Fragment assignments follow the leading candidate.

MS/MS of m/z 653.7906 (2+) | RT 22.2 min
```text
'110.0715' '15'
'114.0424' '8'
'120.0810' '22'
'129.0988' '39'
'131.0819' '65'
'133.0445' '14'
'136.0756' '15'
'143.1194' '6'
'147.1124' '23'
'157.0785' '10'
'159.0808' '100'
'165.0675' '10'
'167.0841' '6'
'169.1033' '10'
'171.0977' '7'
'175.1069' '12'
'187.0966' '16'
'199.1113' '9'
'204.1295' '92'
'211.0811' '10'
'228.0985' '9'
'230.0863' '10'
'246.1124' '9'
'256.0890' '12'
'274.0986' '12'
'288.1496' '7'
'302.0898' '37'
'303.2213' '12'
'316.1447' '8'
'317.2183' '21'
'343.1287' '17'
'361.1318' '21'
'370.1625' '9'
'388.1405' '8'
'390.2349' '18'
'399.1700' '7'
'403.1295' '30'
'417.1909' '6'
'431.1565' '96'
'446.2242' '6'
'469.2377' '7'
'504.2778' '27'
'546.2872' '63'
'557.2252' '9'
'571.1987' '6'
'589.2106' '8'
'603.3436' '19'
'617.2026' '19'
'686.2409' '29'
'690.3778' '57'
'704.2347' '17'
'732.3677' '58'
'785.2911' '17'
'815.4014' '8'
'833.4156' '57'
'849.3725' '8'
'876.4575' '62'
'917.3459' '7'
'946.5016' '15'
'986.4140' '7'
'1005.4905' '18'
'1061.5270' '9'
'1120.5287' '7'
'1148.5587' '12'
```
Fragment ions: 133.0445 -> imm. C(cam), 147.1124 -> y1, 390.2349 -> y4, 403.1295 -> a3, 431.1565 -> internal DEW, 504.2778 -> y5, 589.2106 -> a4, 603.3436 -> y6, 617.2026 -> b4, 690.3778 -> y7, 704.2347 -> b5, 785.2911 -> b6-H2O, 876.4575 -> y8, 917.3459 -> b7, 1120.5287 -> y10
Possible sequences: {"[+26.0157]-C[+57.0215]DEWSVNSVGK": 0.90}
Theoretical neutral mass: 1305.5660 Da
Precursor error: +0.5 ppm
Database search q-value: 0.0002
From protein: Serotransferrin (TF, P02787)
Location: 374-384
Measured neutral mass: 1305.567 Da

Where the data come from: Organism: Homo sapiens. The study tests whether human amniotic fluid glycoproteins bind the macrophage galactose-type C-type lectin (MGL, CLEC10A), a possible immunoregulatory route during pregnancy. Amniotic fluid proteins were isolated by MGL pull-down and by the GalNAc-binding lectins WFL and VVL, and identified by LC-MS/MS. MGL-isolated proteins were also separated by gel into fractions. Sample conditions: material: amniotic fluid. The digestion used trypsin. The data come from Orbitrap Exploris 480.